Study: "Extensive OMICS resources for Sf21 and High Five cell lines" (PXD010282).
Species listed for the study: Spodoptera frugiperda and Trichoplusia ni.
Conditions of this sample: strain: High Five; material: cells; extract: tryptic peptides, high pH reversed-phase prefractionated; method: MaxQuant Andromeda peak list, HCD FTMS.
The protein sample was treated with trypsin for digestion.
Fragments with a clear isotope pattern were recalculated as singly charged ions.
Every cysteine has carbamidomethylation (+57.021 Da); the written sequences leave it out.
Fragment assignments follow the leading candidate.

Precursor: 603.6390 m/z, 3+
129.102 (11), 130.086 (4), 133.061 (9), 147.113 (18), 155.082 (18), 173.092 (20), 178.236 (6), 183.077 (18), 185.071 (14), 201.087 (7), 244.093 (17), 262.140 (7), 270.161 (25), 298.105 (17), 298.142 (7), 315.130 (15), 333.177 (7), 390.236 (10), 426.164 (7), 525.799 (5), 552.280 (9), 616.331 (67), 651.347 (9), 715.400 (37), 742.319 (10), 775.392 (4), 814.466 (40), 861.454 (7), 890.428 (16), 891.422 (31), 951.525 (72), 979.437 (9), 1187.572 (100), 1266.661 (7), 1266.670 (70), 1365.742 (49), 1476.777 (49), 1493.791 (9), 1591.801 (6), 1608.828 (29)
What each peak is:
m/z 147.113: y1
m/z 390.236: y4
m/z 616.331: y6
m/z 715.400: y7
m/z 814.466: y8
m/z 951.525: y9
m/z 525.799: y10²⁺
m/z 1266.670: y12
m/z 1365.742: y13
m/z 1493.791: y14
m/z 1608.828: y15
m/z 201.087: b2
m/z 129.102: y1-H2O
m/z 130.086: y1-NH3
m/z 1476.777: y14-NH3
m/z 1591.801: y15-NH3
m/z 183.077: b2-H2O
m/z 298.105: b3-H2O
m/z 426.164: b4-H2O
m/z 173.092: a2
m/z 244.093: internal-DQ
m/z 315.130: internal-ADQ
Top candidate: EADQVDTVHVVPESGVK
How sure: 99%
Calculated monoisotopic mass: 1807.8952 Da; Precursor mass error: -0.0 ppm; Intensity explained: 66%; Backbone bonds with an ion: 11 of 16; Organism: Trichoplusia ni; Residues the ladder does not order: E1-A2, D6-T7, P12-E13, S14-V16